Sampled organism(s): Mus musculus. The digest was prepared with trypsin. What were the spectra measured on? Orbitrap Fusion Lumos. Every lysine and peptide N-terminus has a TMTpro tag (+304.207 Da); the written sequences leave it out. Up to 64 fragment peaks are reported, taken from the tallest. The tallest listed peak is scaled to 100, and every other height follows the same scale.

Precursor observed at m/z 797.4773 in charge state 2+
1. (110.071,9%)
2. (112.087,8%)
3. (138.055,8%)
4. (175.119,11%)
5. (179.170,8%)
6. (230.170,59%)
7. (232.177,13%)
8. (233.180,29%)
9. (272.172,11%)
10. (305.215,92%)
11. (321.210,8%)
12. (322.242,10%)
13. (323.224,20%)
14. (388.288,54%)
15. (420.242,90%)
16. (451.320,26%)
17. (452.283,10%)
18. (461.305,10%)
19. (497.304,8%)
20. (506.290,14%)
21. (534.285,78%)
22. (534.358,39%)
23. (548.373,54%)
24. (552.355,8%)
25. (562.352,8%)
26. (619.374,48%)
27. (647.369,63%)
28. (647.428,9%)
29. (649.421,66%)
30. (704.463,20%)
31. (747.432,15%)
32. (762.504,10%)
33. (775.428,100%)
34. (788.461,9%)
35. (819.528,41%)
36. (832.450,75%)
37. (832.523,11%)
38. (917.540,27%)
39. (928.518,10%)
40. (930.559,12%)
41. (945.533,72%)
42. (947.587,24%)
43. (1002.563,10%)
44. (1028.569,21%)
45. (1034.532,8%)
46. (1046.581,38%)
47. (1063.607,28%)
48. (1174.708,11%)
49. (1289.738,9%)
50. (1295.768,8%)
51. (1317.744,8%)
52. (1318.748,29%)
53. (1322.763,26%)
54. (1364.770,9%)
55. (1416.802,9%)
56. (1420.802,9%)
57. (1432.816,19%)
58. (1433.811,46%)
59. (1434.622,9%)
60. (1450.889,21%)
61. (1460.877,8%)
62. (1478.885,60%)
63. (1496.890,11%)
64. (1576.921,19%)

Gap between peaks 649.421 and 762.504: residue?
With a residue mass of 113.084, leucine or isoleucine (L/I) matches the gap of 113.083.

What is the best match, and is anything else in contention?
DNIQGITKP
Chance of being right: 99%

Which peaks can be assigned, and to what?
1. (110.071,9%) none
2. (112.087,8%) none
3. (138.055,8%) none
4. (175.119,11%) none
5. (179.170,8%) none
6. (230.170,59%) none
7. (232.177,13%) none
8. (233.180,29%) none
9. (272.172,11%) none
10. (305.215,92%) tag ion
11. (321.210,8%) none
12. (322.242,10%) none
13. (323.224,20%) none
14. (388.288,54%) none
15. (420.242,90%) b1
16. (451.320,26%) none
17. (452.283,10%) none
18. (461.305,10%) none
19. (497.304,8%) none
20. (506.290,14%) a2
21. (534.285,78%) b2
22. (534.358,39%) TK internal
23. (548.373,54%) y2
24. (552.355,8%) none
25. (562.352,8%) none
26. (619.374,48%) a3
27. (647.369,63%) b3
28. (647.428,9%) none
29. (649.421,66%) y3
30. (704.463,20%) GITK internal
31. (747.432,15%) a4
32. (762.504,10%) y4
33. (775.428,100%) b4
34. (788.461,9%) none
35. (819.528,41%) y5
36. (832.450,75%) b5
37. (832.523,11%) none
38. (917.540,27%) a6
39. (928.518,10%) none
40. (930.559,12%) y6-NH3
41. (945.533,72%) b6
42. (947.587,24%) y6
43. (1002.563,10%) none
44. (1028.569,21%) b7-H2O
45. (1034.532,8%) none
46. (1046.581,38%) b7
47. (1063.607,28%) none
48. (1174.708,11%) y8
49. (1289.738,9%) none
50. (1295.768,8%) none
51. (1317.744,8%) none
52. (1318.748,29%) none
53. (1322.763,26%) none
54. (1364.770,9%) none
55. (1416.802,9%) none
56. (1420.802,9%) none
57. (1432.816,19%) none
58. (1433.811,46%) none
59. (1434.622,9%) none
60. (1450.889,21%) a8
61. (1460.877,8%) b8-H2O
62. (1478.885,60%) b8
63. (1496.890,11%) none
64. (1576.921,19%) none

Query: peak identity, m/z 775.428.
The ion b4 accounts for m/z 775.428: the first 4 residues (DNIQ), charge 1+.